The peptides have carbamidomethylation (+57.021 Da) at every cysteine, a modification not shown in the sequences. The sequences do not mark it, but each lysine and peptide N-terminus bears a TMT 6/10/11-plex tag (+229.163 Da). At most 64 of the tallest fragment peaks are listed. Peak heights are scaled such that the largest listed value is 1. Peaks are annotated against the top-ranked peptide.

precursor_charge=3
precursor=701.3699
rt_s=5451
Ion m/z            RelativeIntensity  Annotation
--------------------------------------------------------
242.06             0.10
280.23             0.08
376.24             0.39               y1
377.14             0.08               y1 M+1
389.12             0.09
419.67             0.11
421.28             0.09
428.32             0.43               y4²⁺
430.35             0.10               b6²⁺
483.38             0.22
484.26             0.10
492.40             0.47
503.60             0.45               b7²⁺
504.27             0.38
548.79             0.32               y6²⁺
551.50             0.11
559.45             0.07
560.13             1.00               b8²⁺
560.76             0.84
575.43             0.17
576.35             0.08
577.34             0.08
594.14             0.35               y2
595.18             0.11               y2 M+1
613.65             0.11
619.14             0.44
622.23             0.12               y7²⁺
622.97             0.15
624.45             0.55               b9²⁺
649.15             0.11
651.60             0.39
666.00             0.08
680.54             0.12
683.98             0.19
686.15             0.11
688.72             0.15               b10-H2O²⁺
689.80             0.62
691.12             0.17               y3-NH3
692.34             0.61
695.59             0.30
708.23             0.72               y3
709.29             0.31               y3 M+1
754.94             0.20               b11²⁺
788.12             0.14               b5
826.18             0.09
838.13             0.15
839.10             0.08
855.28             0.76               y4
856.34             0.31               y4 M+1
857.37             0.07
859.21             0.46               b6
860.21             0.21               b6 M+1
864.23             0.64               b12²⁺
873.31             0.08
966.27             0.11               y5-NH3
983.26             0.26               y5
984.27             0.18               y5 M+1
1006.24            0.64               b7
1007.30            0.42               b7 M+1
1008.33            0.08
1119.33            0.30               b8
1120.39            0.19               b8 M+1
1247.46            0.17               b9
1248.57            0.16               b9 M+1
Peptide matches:
1) LDENSAFLQFNW(diox)K - 90%
Chemical formula: C91[13C]8H146N20[15N]2O28; Monoisotopic mass: 2101.0886 Da; Explained intensity: 61%; Backbone bonds with an ion: 8 of 12; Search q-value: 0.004

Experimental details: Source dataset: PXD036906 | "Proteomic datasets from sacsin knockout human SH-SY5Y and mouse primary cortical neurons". Source organism: Mus musculus. Protein digestion was performed with trypsin. Tandem mass spectra were obtained by CID. Low-resolution MS/MS; allow 0.5 m/z on fragment masses.